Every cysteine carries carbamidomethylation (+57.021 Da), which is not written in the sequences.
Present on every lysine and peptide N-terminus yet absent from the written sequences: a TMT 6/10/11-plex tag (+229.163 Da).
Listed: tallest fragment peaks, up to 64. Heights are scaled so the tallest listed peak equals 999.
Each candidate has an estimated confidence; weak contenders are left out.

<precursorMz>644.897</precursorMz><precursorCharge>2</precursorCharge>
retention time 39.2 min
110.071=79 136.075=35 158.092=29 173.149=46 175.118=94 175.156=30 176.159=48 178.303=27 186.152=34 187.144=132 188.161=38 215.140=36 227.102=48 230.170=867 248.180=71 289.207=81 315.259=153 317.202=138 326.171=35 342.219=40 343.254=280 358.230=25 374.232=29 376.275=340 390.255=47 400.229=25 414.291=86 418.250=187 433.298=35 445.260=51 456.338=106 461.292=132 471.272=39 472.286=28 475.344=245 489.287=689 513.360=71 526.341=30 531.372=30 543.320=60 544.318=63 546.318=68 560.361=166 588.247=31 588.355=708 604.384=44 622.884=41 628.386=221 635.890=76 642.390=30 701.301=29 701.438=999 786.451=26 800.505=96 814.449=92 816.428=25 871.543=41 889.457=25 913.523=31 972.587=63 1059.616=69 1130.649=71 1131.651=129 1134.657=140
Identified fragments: 376.28 -> y1 +K | 475.34 -> y2 +V | 604.38 -> y3 +E | 701.44 -> y4 +P | 800.51 -> y5 +V | 871.54 -> y6 +A | 972.59 -> y7 +T | 317.20 -> b1 +S | 418.25 -> b2 +T | 489.29 -> b3 +A | 588.36 -> b4 +V | 814.45 -> b6 +PE | 913.52 -> b7 +V | 342.22 -> y4-H2O++ | 471.27 -> b3-H2O | 289.21 -> a1 | 390.26 -> a2 | 461.29 -> a3 | 560.36 -> a4 | 786.45 -> a6 | 635.89 -> parent-H2O++ | 227.10 -> int PE | 326.17 -> int VPE | 230.17 -> whole tag
Plausible peptides:
1. STAVPEVK: secure, 99%
PTMs: only the fixed ones | Backbone bonds with an ion: 7 of 7 | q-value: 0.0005 | Protein match: Dermatan-sulfate epimerase (Dse, Q8BLI4) | Location: 729-736 | Protein's organism: Mus musculus | Observed mass: 1287.779 Da | Order not shown by the fragments: none

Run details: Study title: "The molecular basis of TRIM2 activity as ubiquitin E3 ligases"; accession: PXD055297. Species in the dataset: Homo sapiens and Mus musculus. Recorded for this sample: method: TMT isobaric labelling, high pH reversed-phase fractionation, nanoLC-MS/MS DDA; fraction: fraction 10. Digestion protease: trypsin. Fragmentation type: HCD.